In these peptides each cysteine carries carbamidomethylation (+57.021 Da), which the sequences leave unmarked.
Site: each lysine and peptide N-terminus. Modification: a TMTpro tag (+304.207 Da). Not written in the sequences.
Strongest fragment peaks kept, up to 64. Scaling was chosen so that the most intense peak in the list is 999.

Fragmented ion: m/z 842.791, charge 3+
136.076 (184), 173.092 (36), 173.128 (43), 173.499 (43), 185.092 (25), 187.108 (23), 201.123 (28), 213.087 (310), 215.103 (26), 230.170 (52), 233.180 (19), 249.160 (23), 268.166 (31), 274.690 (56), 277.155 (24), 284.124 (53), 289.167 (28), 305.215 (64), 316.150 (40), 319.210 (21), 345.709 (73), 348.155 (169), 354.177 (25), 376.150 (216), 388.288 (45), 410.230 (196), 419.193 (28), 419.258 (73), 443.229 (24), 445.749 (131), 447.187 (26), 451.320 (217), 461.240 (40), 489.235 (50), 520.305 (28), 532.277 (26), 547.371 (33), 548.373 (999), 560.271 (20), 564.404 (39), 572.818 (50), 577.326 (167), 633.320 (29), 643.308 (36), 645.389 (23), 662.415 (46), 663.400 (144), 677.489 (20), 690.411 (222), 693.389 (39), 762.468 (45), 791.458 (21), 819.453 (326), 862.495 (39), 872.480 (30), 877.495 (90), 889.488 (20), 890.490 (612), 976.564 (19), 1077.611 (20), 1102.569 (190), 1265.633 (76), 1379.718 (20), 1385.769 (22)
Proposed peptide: NTGIEAPDYLATVDVDPK
Chance of being right: 99%
Chemical formula: C100[13C]14H182N22[15N]4O37 | Backbone bonds with an ion: 15 of 17 | Protein match: Methanethiol oxidase (Selenbp1, Q8VIF7) | Position in protein: 35-52 | Observed mass: 2525.351 Da | Order not shown by the fragments: P7-D8, L10-A11
Peak labels: y1 = 451.320, y2 = 548.373, y2^2 = 274.690, y3 = 663.400, y4 = 762.468, y5 = 877.495, y6 = 976.564, y7 = 1077.611, b1 = 419.258, b2 = 520.305, b3 = 577.326, b4 = 690.411, b5 = 819.453, b6 = 890.490, b8 = 1102.569, b9 = 1265.633, y3-18 = 645.389, b6-18 = 872.480, a4 = 662.415, a5 = 791.458, a6 = 862.495, AT internal = 173.092, TV-28 internal = 173.128, PD-28 internal = 185.092, VD-28 internal = 187.108, TV internal = 201.123, PD internal = 213.087, VD internal = 215.103, YL-28 internal = 249.160, YL internal = 277.155, APD internal = 284.124, TVD internal = 316.150, PDY internal = 376.150, APDY internal = 447.187, PDYL internal = 489.235, PDYLA internal = 560.271, imm. Y = 136.076, intact tag = 305.215

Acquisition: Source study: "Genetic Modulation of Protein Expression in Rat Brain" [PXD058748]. The origin of the sample is Rattus norvegicus. Sample conditions: material: whole brain. Protein digestion was performed with trypsin. These are HCD spectra acquired on Orbitrap Fusion.